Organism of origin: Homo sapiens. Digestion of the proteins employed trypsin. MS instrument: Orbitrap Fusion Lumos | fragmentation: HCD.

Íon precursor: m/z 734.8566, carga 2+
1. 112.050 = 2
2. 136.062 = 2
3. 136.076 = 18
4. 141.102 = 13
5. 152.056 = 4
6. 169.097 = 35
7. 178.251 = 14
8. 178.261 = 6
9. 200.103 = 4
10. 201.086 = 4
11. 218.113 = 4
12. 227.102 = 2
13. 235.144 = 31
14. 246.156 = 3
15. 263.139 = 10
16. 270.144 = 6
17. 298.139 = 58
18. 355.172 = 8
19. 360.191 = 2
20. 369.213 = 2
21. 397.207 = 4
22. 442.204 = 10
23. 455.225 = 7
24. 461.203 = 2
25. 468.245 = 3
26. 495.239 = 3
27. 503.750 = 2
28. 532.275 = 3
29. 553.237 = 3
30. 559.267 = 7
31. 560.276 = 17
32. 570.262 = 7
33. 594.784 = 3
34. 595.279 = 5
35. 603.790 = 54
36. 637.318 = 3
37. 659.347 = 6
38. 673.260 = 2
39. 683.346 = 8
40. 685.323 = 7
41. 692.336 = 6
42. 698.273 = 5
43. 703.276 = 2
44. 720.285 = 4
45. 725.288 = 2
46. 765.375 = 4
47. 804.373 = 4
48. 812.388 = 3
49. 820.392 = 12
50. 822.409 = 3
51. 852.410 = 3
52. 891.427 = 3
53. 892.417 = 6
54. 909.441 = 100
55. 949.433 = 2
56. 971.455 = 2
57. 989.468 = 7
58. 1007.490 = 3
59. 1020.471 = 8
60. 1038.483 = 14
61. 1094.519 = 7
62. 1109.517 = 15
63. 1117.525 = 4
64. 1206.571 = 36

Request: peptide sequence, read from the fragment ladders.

For precursor m/z 734.8566 and charge 2+: neutral mass 1467.699 Da.

The y series goes from the C-terminus, and its starting value is water plus a proton (19.018):
y2 218.113: +199.095 = a gap, perhaps A + Q
y3 355.172: +137.059 = H
y4 442.204: +87.032 = S
y5 570.262: +128.058 = Q
y6 683.346: +113.084 = L/I
y7 812.388: +129.042 = E
y8 909.441: +97.053 = P
y9 1038.483: +129.042 = E
y10 1109.517: +71.034 = A
y11 1206.571: +97.054 = P
From the last y ion up to MH+: 262.13 = a gap, perhaps V + Y

b series read N-terminus first; origin at a proton (1.007):
b2 263.139: +262.132 = a gap, perhaps V + Y
b3 360.191: +97.052 = P
b5 560.276: +200.085 = a gap, perhaps A + E

Partial sequence: (262.132 Da)PAEPELQSH(199.095 Da). Leu and Ile weigh the same, so both are written L.

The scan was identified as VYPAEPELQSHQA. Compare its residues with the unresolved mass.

- VY: calculated 262.132, observed 262.132
- QA: calculated 199.096, observed 199.095
Peptide mass: 1467.699 Da (calculated).

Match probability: 99%
Assigned peaks: immonium Y (136.076), int. PA-CO (141.102), int. PA (169.097), y2-H2O (200.103), y2-NH3 (201.086), y2 (218.113), int. EP (227.102), a2 (235.144), b2 (263.139), int. PAE (298.139), y3 (355.172), b3 (360.191), y4 (442.204), y8++ (455.225), int. YPAE (461.203), int. PELQ (468.245), a5 (532.275), y5-NH3 (553.237), b5 (560.276), y5 (570.262), y11-H2O++ (594.784), y11-NH3++ (595.279), y11++ (603.790), int. PAEPEL (637.318), y6 (683.346), y12++ (685.323), int. PELQSH (692.336), y7 (812.388), y8-H2O (891.427), y8-NH3 (892.417), y8 (909.441), y9-H2O (1020.471), y9 (1038.483), y10 (1109.517), y11 (1206.571)